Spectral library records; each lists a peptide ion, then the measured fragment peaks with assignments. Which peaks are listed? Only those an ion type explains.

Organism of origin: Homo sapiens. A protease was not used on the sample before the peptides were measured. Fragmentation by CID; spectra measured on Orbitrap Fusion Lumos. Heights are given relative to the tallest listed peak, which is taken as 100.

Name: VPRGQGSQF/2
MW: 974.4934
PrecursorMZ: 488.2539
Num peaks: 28
166.09 12 y1
216.10 5 SQ internal
254.16 4 PR internal
276.13 17 y2-H2O
277.12 15 y2-NH3
294.14 10 y2
332.68 7 b7-H2O(2+)
335.22 4 b3-H2O
353.23 8 b3
381.18 4 y3
396.71 75 b8-H2O(2+)
405.71 100 b8(2+)
410.25 4 b4
420.19 5 y4-H2O
429.71 10 y8-H2O(2+)
430.21 19 y8-NH3(2+)
438.72 62 y8(2+)
496.26 12 PRGQG internal
538.31 30 b5
583.29 4 PRGQGS internal
595.33 24 b6
623.28 8 y6
664.35 14 b7-H2O
682.36 40 b7
779.38 11 y7
810.42 43 b8
859.40 7 y8-NH3
876.43 7 y8
Confidence: 0.99

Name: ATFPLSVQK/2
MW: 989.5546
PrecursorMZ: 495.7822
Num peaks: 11
173.09 3 b2
201.12 2 LS internal
302.15 35 b3-H2O
336.21 5 y6(2+)
409.74 74 y7(2+)
461.27 5 y4
574.35 4 y5
671.41 100 y6
818.48 28 y7
826.45 1 b8-H2O
844.46 4 b8
Confidence: 0.98